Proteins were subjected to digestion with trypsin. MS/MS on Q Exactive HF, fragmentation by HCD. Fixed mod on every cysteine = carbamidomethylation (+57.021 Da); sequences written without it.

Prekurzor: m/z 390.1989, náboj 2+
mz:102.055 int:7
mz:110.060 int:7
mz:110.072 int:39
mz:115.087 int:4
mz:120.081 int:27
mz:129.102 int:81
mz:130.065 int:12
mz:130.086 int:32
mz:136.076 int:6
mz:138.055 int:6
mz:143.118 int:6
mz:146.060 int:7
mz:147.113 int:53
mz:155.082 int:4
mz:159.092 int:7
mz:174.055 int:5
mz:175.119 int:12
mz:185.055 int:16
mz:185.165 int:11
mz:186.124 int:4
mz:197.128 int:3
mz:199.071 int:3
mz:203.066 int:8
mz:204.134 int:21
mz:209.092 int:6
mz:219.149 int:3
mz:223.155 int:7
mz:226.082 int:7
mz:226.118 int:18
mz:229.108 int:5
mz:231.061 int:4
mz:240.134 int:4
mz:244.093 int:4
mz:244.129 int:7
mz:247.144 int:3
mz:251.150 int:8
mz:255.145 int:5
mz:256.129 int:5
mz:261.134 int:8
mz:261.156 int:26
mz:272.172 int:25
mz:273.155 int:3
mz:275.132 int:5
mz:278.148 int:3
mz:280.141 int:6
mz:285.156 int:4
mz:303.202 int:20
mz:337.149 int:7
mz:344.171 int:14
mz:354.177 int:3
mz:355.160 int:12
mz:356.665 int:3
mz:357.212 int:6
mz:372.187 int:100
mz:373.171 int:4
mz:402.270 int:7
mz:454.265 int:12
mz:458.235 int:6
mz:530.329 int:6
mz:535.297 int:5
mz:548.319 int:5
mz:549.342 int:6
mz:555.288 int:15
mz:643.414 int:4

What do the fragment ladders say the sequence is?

In neutral form, the 2+ precursor at m/z 390.1989 has a mass of 778.383 Da.

y ladder from the C-terminus, baseline water + proton = 19.018:
y1 147.113: +128.095 = K
y2 204.134: +57.021 = G
y3 303.202: +99.068 = V
y4 402.270: +99.068 = V
y5 549.342: +147.072 = F
From the last y ion up to MH+: 230.05 = maybe D + D

That gives {230.05}FVVGK; these steps do not settle the rest.

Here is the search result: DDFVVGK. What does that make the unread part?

DD accounts for the 230.05 gap (calc. 230.054).
Calculated mass 778.386 Da; observed 778.383 Da.

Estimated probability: 99%
Assignments: F immonium 120.081; y1-H2O 129.102; y1-NH3 130.086; y1 147.113; y2-H2O 186.124; a2 203.066; y2 204.134; b2 231.061; y3 303.202; y4 402.270; y5 549.342